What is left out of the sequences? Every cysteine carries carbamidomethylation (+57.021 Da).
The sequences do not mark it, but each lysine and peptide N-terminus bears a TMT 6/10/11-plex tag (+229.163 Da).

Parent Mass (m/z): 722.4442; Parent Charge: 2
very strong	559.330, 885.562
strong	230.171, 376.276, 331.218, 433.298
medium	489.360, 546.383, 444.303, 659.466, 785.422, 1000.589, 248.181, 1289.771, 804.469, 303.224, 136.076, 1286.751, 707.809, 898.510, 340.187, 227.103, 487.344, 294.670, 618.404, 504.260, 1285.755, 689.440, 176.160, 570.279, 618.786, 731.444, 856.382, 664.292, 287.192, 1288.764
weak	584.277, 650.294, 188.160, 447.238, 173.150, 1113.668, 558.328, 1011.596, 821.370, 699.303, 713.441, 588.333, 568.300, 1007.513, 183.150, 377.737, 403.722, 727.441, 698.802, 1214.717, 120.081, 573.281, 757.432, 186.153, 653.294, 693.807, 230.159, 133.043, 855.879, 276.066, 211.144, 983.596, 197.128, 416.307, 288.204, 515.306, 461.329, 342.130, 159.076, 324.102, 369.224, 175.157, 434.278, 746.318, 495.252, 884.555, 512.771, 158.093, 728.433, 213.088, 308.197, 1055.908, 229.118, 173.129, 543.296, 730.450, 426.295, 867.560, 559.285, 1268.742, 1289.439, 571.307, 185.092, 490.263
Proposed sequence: TIDPELLGK
Confidence in the match: near certain
Lower-ranked matches: n/a
Formula: C60[13C]8H116N12[15N]2O19; Monoisotopic mass: 1442.8750 Da; Explained intensity: 60%; Backbone bonds with an ion: 7 of 8; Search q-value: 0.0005; Protein match: N-acetylglucosamine-6-sulfatase (GNS, P15586); Position in protein: 494-502; Protein's organism: Homo sapiens
Interpreted peaks:
185.092  DP-CO internal
213.088  DP internal
227.103  PE internal
229.118  ID internal
230.171  tag ion
303.224  a1
331.218  b1
340.187  PEL internal
342.130  DPE internal
376.276  y1
416.307  a2
426.295  b2-H2O
433.298  y2
434.278  y6-H2O^2
444.303  b2
546.383  y3
559.330  b3
659.466  y4
713.441  parent-H2O^2
757.432  a5
785.422  b5
885.562  y6
898.510  b6
983.596  a7
1000.589  y7
1011.596  b7
1113.668  y8

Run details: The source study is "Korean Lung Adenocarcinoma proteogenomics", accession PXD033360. The sample was taken from Homo sapiens. The sample: material: lung tissue; clinical group: never-smoker lung adenocarcinoma without EGFR or ALK alteration; extract: tryptic peptides, high-pH reversed-phase fraction, global proteome; fraction: 23. Digestion was done with trypsin. Mass spectrometer: Q Exactive. Fragmentation method: HCD.